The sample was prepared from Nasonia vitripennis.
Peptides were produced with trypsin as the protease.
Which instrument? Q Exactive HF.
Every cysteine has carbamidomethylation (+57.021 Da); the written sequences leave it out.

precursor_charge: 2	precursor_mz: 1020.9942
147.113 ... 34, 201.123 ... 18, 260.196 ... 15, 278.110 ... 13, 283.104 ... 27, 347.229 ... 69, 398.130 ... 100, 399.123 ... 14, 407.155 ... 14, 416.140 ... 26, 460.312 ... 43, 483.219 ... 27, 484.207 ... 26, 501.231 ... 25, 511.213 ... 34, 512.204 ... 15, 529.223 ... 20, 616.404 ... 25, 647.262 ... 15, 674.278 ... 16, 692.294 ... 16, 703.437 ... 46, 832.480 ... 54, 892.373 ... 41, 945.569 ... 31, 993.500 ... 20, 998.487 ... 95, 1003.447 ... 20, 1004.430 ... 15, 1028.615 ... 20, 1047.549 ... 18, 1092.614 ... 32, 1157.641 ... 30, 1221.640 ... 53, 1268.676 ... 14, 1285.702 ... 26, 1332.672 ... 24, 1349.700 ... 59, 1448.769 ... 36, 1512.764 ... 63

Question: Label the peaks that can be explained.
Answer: [(147.113, "y1"), (260.196, "y2"), (347.229, "y3"), (460.312, "y4"), (616.404, "y6"), (703.437, "y7"), (832.480, "y8"), (945.569, "y9"), (1092.614, "y10"), (1221.640, "y11"), (1349.700, "y12"), (1512.764, "y13"), (416.140, "b4"), (529.223, "b5"), (692.294, "b6"), (1157.641, "y11-CH4SO"), (1285.702, "y12-CH4SO"), (1332.672, "y12-NH3"), (1448.769, "y13-CH4SO"), (283.104, "b3-H2O"), (398.130, "b4-H2O"), (511.213, "b5-H2O"), (512.204, "b5-NH3"), (674.278, "b6-H2O"), (501.231, "a5"), (201.123, "internal IS")]

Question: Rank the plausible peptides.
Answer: EGNDLYQEM[+15.9949]IESGVISLK
Probability: 0.99
Other candidates: -

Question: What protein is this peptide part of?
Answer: ATP synthase subunit beta (A0A7M6UFJ1), residues 233 to 250.

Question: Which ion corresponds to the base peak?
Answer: The peak at m/z 398.130 is the ion b4-H2O, which here means the first 4 residues (EGND), charge 1+ after loss of water.

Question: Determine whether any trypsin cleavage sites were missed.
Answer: It has none.